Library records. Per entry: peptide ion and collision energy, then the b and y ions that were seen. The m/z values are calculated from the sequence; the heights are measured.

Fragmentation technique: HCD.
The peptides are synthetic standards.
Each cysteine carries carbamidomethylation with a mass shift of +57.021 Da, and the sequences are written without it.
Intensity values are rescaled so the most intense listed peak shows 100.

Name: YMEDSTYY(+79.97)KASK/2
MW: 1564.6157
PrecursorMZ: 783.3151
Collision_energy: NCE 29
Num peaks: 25
147.1128 17 y(1)
234.1448 28 y(2)
295.1111 100 b(2)
305.1819 24 y(3)
420.1886 3 y(6)++
424.1537 27 b(3)
433.2769 29 y(4)
470.7124 5 y(7)++
514.2285 20 y(8)++
539.1806 29 b(4)
571.7419 24 y(9)++
626.2126 6 b(5)
636.2632 66 y(10)++
676.3066 55 y(5)
701.7834 81 y(11)++
727.2603 4 b(6)
839.3699 74 y(6)
940.4176 66 y(7)
1027.4496 94 y(8)
1133.3533 4 b(8)
1142.4766 94 y(9)
1271.5192 76 y(10)
1332.4854 9 b(10)
1402.5596 12 y(11)
1419.5175 4 b(11)

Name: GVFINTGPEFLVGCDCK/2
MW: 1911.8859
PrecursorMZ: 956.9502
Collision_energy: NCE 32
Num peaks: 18
147.1128 8 y(1)
157.0972 9 b(2)
304.1656 81 b(3)
307.1435 47 y(2)
417.2496 5 b(4)
422.1704 16 y(3)
582.2010 15 y(4)
612.7730 3 y(10)++
639.2225 100 y(5)
738.2909 42 y(6)
851.3750 25 y(7)
998.4434 21 y(8)
1127.4860 2 y(9)
1224.5387 36 y(10)
1281.5602 45 y(11)
1382.6079 20 y(12)
1496.6509 22 y(13)
1609.7349 4 y(14)

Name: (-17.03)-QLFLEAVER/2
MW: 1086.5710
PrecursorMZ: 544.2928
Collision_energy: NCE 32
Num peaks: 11
175.1190 11 y(1)
304.1616 12 y(2)
358.7005 4 y(6)++
372.1918 29 b(3)
403.2299 15 y(3)
474.2671 67 y(4)
485.2758 11 b(4)
603.3097 100 y(5)
614.3184 5 b(5)
716.3937 37 y(6)
863.4622 3 y(7)

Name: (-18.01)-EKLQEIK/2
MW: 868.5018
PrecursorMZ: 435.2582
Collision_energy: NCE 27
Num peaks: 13
147.1128 81 y(1)
240.1343 88 b(2)
260.1969 100 y(2)
305.6634 2 b(5)++
315.6947 3 y(5)++
353.2183 56 b(3)
379.7422 5 y(6)++
389.2395 48 y(3)
481.2769 26 b(4)
517.2980 58 y(4)
610.3195 35 b(5)
630.3821 74 y(5)
723.4036 15 b(6)

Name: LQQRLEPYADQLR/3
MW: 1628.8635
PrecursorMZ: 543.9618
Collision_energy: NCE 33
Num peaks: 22
175.1190 17 y(1)
242.1499 34 b(2)
263.6584 9 b(4)++
288.2030 6 y(2)
320.2005 3 b(5)++
384.7218 13 b(6)++
416.2616 47 y(3)
431.7245 40 y(7)++
433.2481 15 b(7)++
514.7798 2 b(8)++
526.3096 18 b(4)
531.2885 40 y(4)
602.3256 100 y(5)
630.8384 8 y(10)++
639.3937 8 b(5)
694.8677 58 y(11)++
758.8970 26 y(12)++
765.3890 45 y(6)
768.4363 71 b(6)
862.4418 80 y(7)
991.4843 3 y(8)
1028.5524 2 b(8)

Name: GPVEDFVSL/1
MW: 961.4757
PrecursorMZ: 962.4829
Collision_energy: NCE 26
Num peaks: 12
155.0815 4 b(2)
219.1339 2 y(2)
254.1499 12 b(3)
318.2024 2 y(3)
383.1925 27 b(4)
465.2708 2 y(4)
498.2195 43 b(5)
645.2878 53 b(6)
709.3403 4 y(6)
744.3563 100 b(7)
831.3883 24 b(8)
905.4615 1 y(8)

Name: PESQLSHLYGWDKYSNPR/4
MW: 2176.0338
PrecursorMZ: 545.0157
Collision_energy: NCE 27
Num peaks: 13
227.1026 38 b(2)
382.7061 25 y(6)++
390.1878 25 b(7)++
446.7298 25 b(8)++
473.2467 50 y(4)
512.5845 12 y(12)+++
561.7700 25 y(9)++
636.3100 62 y(5)
643.3016 62 y(10)++
650.9868 100 y(16)+++
694.0009 62 y(17)+++
699.8437 38 y(11)++
707.3253 38 b(12)++

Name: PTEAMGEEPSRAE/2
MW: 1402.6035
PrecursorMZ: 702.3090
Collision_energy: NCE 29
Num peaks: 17
199.1077 25 b(2)
328.1503 25 b(3)
399.1874 49 b(4)
530.2279 16 b(5)
559.2834 53 y(5)
593.2639 9 b(11)++
628.7824 8 b(12)++
653.7827 7 y(12)++
688.3260 26 y(6)
716.2920 9 b(7)
817.3687 15 y(7)
845.3345 12 b(8)
874.3901 100 y(8)
1005.4306 66 y(9)
1076.4677 48 y(10)
1205.5103 49 y(11)
1306.5580 25 y(12)

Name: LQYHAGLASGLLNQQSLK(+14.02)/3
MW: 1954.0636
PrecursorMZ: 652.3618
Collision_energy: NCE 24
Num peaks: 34
161.1284 9 y(1)
242.1499 6 b(2)
274.2125 4 y(2)
309.1845 2 y(5)++
361.2445 9 y(3)
366.2060 6 y(6)++
422.7480 22 y(7)++
427.7296 3 b(8)++
471.2456 3 b(9)++
479.2900 6 y(8)++
489.3031 11 y(4)
499.7563 23 b(10)++
507.8008 3 y(9)++
551.3168 5 y(10)++
556.2984 36 b(11)++
612.8404 18 b(12)++
617.3617 42 y(5)
669.8619 12 b(13)++
731.4046 100 y(6)
733.8912 4 b(14)++
783.4148 7 b(7)
797.9205 2 b(15)++
841.4365 3 b(16)++
844.4887 45 y(7)
854.4519 13 b(8)
857.4678 5 y(16)++
941.4839 6 b(9)
957.5728 5 y(8)
998.5054 32 b(10)
1014.5942 5 y(9)
1101.6262 5 y(10)
1111.5895 38 b(11)
1224.6736 4 b(12)
1338.7164 1 b(13)